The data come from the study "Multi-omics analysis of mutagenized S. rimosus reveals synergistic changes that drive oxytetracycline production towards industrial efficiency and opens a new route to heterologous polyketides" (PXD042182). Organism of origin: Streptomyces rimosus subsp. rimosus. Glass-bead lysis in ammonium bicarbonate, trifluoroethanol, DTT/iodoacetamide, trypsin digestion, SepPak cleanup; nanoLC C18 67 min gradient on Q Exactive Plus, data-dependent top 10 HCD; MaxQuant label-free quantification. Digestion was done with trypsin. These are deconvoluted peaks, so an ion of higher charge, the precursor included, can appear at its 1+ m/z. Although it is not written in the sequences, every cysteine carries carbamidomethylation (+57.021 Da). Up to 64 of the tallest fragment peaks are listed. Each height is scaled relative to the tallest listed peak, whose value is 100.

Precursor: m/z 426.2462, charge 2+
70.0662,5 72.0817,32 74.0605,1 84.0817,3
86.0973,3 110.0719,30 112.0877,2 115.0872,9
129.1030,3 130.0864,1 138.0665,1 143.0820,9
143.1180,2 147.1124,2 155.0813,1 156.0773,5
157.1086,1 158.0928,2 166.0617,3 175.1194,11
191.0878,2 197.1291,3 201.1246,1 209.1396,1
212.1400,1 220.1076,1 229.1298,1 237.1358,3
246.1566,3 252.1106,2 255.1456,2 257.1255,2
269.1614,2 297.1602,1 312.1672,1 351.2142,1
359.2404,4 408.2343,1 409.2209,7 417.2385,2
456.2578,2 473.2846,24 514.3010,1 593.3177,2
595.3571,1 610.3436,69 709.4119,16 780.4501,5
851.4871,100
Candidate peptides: {"AAVHNLAR": "99%"}
Mods: none | Molecular formula: C36H62N14O10 | Theoretical neutral mass: 850.4773 Da | Error: +0.6 ppm | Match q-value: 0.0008 | Taxon: Streptomyces rimosus
Marked peaks:
72.0817: Imm-V
86.0973: Imm-L/I
110.0719: Imm-H
112.0877: Imm-R-NH3
115.0872: a(2)
143.0820: b(2)
157.1086: y(1)-H2O
158.0928: y(1)-NH3
175.1194: y(1)
209.1396: int. VH-CO
229.1298: y(2)-NH3
237.1358: int. VH
246.1566: y(2)
252.1106: int. HN
297.1602: y(5)-NH3^2
359.2404: y(3)
417.2385: p-H2O^2
456.2578: y(4)-NH3
473.2846: y(4)
593.3177: y(5)-NH3
610.3436: y(5)
709.4119: y(6)
780.4501: y(7)
851.4871: p